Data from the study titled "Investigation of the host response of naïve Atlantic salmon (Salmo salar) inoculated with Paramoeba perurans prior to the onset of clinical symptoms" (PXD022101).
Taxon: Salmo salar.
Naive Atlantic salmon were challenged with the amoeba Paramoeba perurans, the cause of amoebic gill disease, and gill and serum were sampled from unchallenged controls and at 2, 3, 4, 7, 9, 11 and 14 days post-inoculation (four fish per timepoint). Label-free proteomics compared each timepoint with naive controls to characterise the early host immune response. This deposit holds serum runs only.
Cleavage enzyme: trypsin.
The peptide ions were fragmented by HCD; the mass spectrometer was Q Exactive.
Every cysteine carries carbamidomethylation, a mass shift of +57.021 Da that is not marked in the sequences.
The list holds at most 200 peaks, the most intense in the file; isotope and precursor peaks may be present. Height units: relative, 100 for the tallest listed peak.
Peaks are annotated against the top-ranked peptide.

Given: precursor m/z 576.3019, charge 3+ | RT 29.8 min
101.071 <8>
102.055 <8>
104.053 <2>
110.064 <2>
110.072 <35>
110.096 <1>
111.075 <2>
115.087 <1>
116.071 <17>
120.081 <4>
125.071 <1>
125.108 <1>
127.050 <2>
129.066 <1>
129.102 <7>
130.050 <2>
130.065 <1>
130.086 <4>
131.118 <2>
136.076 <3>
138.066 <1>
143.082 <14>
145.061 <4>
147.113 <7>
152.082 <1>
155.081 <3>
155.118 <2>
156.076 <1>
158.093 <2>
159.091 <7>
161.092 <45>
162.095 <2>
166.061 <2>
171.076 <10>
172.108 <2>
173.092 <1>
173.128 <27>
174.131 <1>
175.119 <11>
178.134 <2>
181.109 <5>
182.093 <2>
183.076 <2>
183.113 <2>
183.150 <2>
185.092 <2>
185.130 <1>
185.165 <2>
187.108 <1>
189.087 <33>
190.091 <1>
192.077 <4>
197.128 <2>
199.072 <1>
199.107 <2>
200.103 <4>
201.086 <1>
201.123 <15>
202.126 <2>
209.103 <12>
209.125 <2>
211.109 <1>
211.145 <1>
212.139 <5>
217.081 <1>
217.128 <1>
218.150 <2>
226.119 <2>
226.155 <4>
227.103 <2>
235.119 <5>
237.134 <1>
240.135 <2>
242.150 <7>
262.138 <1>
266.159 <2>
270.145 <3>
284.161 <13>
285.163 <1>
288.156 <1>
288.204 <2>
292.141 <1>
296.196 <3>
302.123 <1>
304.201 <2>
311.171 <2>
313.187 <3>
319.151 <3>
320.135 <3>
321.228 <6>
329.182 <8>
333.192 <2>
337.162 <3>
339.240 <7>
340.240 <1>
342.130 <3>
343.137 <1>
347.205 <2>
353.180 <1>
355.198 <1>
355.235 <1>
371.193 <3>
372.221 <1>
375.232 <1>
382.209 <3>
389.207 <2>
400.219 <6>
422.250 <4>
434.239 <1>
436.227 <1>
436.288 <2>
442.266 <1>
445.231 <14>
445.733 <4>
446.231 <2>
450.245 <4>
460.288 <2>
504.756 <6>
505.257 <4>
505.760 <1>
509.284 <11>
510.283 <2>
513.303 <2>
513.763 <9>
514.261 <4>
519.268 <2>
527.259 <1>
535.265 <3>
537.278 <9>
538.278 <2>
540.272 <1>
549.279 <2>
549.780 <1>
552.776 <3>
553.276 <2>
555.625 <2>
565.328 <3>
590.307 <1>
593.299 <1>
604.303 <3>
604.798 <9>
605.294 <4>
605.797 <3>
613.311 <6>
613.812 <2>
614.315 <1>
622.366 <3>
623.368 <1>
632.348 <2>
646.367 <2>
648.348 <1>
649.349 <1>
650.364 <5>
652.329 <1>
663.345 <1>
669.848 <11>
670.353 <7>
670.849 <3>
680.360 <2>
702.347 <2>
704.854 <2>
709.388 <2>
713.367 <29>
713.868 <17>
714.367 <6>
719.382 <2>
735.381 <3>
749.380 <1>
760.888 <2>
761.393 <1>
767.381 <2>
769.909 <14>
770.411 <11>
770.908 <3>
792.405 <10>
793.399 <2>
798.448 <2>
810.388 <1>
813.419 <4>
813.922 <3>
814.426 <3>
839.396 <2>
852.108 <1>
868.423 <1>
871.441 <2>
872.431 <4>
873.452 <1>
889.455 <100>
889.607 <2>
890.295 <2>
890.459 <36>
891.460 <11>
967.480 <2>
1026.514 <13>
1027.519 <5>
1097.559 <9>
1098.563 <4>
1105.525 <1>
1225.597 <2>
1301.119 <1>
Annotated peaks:
175.119: y1 +R
288.204: y2 +L
375.232: y3 +S
535.265: y4 +C
648.348: y5 +L
735.381: y6 +S
792.405: y7 +G
889.455: y8 +P
445.231: y8^2+
1026.514: y9 +H
513.763: y9^2+
1097.559: y10 +A
549.279: y10^2+
613.311: y11^2+ +Q
669.848: y12^2+ +L
713.367: y13^2+ +S
769.909: y14^2+ +L
813.419: y15^2+ +S
189.087: b2 +TS
389.207: b4 +LS
540.272: b11^2+
158.093: y1-NH3
871.441: y8-H2O
872.431: y8-NH3
436.227: y8-H2O^2+
504.756: y9-H2O^2+
604.303: y11-H2O^2+
604.798: y11-NH3^2+
704.854: y13-NH3^2+
171.076: b2-H2O
284.161: b3-H2O
371.193: b4-H2O
161.092: a2
127.050: int GS-H2O
145.061: int GS
155.081: int PG
172.108: int QA-CO
173.128: int SL-CO
181.109: int AH-CO
183.113: int SL-H2O
200.103: int QA
201.123: int SL
209.103: int AH
235.119: int HP
242.150: int LQ
270.145: int SLS-H2O
288.156: int SLS
292.141: int HPG
311.171: int SLQ-H2O
313.187: int LQA
329.182: int SLQ
337.162: int QAH
355.198: int PGSL
400.219: int SLQA
442.266: int LSLQ
450.245: int LQAH
101.071: immonium Q
110.072: immonium H
111.075: immonium H 13C
162.095: a2 13C
174.131: int SL-CO 13C
190.091: b2 13C
202.126: int SL 13C
285.163: b3-H2O 13C
445.733: y8^2+ 13C
446.231: y8^2+ 13C2
505.257: y9-H2O^2+ 13C
505.760: y9-H2O^2+ 13C2
514.261: y9^2+ 13C
549.780: y10^2+ 13C
605.294: y11-NH3^2+ 13C
605.797: y11-NH3^2+ 13C2
613.812: y11^2+ 13C
614.315: y11^2+ 13C2
670.353: y12^2+ 13C
670.849: y12^2+ 13C2
713.868: y13^2+ 13C
714.367: y13^2+ 13C2
770.411: y14^2+ 13C
770.908: y14^2+ 13C2
813.922: y15^2+ 13C
814.426: y15^2+ 13C2
890.459: y8 13C
891.460: y8 13C2
1027.519: y9 13C
1098.563: y10 13C
Candidate: TSLSLQAHPGSLCSLR (confidence 0.99)
Molecular formula: C72H123N23O24S
Calculated mass: 1725.8832 Da
Precursor mass error: +0.4 ppm
Observed mass: 1725.884 Da
Residues the ladder does not order: none